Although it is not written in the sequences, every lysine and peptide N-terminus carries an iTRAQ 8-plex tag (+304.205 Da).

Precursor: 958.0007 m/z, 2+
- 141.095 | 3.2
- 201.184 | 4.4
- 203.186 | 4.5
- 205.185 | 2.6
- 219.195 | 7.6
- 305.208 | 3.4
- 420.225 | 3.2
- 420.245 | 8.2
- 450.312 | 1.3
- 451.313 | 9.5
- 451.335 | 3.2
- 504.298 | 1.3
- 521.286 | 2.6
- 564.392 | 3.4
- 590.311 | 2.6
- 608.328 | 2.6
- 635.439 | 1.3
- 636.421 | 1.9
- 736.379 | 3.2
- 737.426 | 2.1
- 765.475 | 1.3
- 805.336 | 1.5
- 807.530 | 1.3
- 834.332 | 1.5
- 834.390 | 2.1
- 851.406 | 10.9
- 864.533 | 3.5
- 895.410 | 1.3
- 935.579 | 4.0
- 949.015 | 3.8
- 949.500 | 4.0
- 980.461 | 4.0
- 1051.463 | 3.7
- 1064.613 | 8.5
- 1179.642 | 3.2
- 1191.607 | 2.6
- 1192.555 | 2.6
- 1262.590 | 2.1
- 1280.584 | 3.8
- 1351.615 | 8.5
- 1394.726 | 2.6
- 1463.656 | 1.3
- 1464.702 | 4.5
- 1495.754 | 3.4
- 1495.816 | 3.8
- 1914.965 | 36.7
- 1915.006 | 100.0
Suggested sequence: DTSQDEAGTAAIK (near certain, 99%)
Elemental formula: C66[13C]14H135N21[15N]2O30 | Calculated mass: 1914.0156 Da | Precursor error: -15.0 ppm | Bond coverage: 11 of 12
Ion assignments:
ion	m/z
b1	420.245
y1	451.313
b2	521.286
y2	564.392
b3-H2O	590.311
b3	608.328
y3	635.439
b4	736.379
y5	807.530
b5-NH3	834.390
b5	851.406
y6	864.533
y7	935.579
precursor-H2O^2	949.015
precursor-NH3^2	949.500
b6	980.461
y8	1064.613
y9	1179.642
b10-H2O	1262.590
b10	1280.584
b11	1351.615
y11	1394.726
b12	1464.702
y12	1495.816
precursor	1915.006

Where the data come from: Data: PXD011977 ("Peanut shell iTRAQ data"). The sample was obtained from Arachis hypogaea. Sample conditions: run type: fraction series; material: shell; extract: high-pH reversed-phase peptide fraction; itraq channels: mixed treatment conditions. Proteolytic enzyme: trypsin. Run on TripleTOF 5600.